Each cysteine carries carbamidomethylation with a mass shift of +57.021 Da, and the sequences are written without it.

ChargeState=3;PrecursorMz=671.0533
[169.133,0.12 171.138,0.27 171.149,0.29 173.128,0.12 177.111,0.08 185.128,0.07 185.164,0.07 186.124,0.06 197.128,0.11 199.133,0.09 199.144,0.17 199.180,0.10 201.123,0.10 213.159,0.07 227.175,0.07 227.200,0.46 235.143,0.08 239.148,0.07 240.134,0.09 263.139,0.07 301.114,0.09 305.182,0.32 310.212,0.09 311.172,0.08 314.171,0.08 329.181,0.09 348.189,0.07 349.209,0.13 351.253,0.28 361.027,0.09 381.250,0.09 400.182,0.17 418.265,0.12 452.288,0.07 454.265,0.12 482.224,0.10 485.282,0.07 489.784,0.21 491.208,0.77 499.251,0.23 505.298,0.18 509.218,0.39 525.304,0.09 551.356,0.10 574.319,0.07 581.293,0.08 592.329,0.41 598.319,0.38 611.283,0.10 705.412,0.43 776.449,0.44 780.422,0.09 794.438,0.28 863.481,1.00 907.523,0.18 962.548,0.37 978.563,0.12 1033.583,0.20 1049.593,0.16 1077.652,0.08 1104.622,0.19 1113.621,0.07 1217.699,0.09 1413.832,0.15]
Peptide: VVDANVPVLAAVSALSSITGK 99%
Molecular formula: C89H155N23O29
Calculated mass: 2010.1361 Da
Error: +1.0 ppm
Protein: Uncharacterized protein (Dmel\CG15570, Q9W4M4)
Species: Drosophila melanogaster
Measured neutral mass: 2010.138 Da
Peak labels: 169.13 is int(VP-CO), 171.15 is a2+, 185.13 is int(LA), 185.16 is int(VL-CO), 186.12 is y2-H2O+, 197.13 is int(VP), 199.14 is b2+, 201.12 is y4-NH3++, 213.16 is int(VL), 301.11 is int(DAN), 305.18 is y3+, 310.21 is int(PVL), 311.17 is int(NVP), 314.17 is b3+, 329.18 is int(AAVS), 381.25 is int(PVLA), 400.18 is int(VDAN), 418.27 is y4+, 452.29 is int(PVLAA), 482.22 is b5-NH3+, 499.25 is b5+, 505.30 is y5+, 551.36 is int(PVLAAV), 574.32 is y6-H2O+, 581.29 is b6-NH3+, 592.33 is y6+, 598.32 is b6+, 705.41 is y7+, 776.45 is y8+, 794.44 is b8+, 863.48 is y9+, 907.52 is b9+, 962.55 is y10+, 978.56 is b10+, 1033.58 is y11+, 1049.59 is b11+, 1104.62 is y12+, 1217.70 is y13+, 1413.83 is y15+

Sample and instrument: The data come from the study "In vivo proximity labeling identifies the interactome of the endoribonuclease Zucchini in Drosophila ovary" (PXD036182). The sample comes from Drosophila melanogaster. The protein sample was treated with trypsin for digestion. Setup: Orbitrap Eclipse, HCD.